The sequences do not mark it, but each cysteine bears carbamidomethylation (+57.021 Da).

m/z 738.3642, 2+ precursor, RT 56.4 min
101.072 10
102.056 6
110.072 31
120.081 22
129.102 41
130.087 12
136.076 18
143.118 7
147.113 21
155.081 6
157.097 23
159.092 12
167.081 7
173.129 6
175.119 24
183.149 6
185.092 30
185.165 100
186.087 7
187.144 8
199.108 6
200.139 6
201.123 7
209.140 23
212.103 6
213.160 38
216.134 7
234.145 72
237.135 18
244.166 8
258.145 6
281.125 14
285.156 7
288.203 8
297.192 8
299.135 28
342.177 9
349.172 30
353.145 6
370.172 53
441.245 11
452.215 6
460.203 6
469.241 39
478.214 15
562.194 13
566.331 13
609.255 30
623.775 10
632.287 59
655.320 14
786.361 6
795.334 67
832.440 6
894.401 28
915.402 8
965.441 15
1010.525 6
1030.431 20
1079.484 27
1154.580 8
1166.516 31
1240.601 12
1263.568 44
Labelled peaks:
147.113	y1 +K
234.145	y2 +S
349.172	y3 +N(+0.98)
478.214	y4 +E
609.255	y5 +M
795.334	y6 +W
894.401	y7 +V
965.441	y8 +A
1079.484	y9 +N
1166.516	y10 +S
1263.568	y11 +P
632.287	y11++
213.160	b2 +VL
129.102	y1-H2O
130.087	y1-NH3
216.134	y2-H2O
460.203	y4-H2O
623.775	y11-NH3++
185.165	a2
157.097	internal PS-CO
167.081	internal PS-H2O
185.092	internal PS
186.087	internal NA
281.125	internal PSN-H2O
285.156	internal NAV
299.135	internal PSN
370.172	internal PSNA
469.241	internal PSNAV
562.194	internal WMEN(+0.98)
655.320	internal PSNAVW
102.056	imm. E
159.092	imm. W
Rank 1: VLPSNAVWMEN(+0.98)SK, 0.99
Molecular formula: C65H102N16O21S
Theoretical neutral mass: 1474.7126 Da
Matched intensity: 72%
Bonds covered: 11 of 12
Taxon: Homo sapiens
Neutral mass: 1474.714 Da
Order not fixed by the main ion series: V1-L2

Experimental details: Material from Homo sapiens was analysed. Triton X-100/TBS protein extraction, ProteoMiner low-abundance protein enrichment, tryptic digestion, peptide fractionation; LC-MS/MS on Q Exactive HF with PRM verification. The sample: material: kidney tissue; method: LC-MS/MS, Q Exactive HF. Proteins were proteolysed with trypsin. The peptide ions were fragmented by HCD.